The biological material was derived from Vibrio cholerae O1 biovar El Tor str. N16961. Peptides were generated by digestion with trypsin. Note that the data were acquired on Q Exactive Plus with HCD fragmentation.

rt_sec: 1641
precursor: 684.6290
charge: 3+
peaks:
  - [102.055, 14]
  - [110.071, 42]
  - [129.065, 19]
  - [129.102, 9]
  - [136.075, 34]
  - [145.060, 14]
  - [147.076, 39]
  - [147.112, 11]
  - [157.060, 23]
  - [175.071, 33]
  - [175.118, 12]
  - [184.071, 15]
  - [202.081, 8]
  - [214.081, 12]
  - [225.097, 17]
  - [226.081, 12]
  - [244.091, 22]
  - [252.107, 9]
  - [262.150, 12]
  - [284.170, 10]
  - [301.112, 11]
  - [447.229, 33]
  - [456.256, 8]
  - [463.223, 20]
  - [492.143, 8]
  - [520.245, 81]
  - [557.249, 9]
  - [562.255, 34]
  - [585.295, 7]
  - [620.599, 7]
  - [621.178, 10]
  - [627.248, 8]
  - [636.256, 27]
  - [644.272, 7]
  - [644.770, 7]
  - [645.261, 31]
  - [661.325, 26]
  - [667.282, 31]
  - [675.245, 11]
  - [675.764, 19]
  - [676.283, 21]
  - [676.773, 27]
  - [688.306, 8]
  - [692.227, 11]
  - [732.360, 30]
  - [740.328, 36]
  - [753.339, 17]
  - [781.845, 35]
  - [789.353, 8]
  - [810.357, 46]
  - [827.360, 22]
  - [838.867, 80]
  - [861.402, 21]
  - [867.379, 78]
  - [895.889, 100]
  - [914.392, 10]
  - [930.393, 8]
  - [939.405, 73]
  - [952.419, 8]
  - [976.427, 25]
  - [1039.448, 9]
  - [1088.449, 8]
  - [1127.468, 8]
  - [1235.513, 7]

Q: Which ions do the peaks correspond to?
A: 175.12: y1; 262.15: y2; 463.22: y5; 520.25: y6; 740.33: y8; 827.36: y9; 914.39: y10; 1088.45: y12; 1235.51: y13; 753.34: y16 2+; 781.85: y17 2+; 810.36: y18 2+; 838.87: y19 2+; 867.38: y20 2+; 895.89: y21 2+; 939.41: y22 2+; 175.07: b2; 157.06: b2-H2O; 244.09: b3-H2O; 301.11: b4-H2O; 676.28: b17-H2O 2+; 676.77: b17-NH3 2+; 147.08: a2; 145.06: int SG; 184.07: int SGG-H2O; 202.08: int SGG; 136.08: immonium Y

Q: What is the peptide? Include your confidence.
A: SSSGGGGGGGRFSSSSGYGGGSSR
ID confidence: 99%
Competing matches: -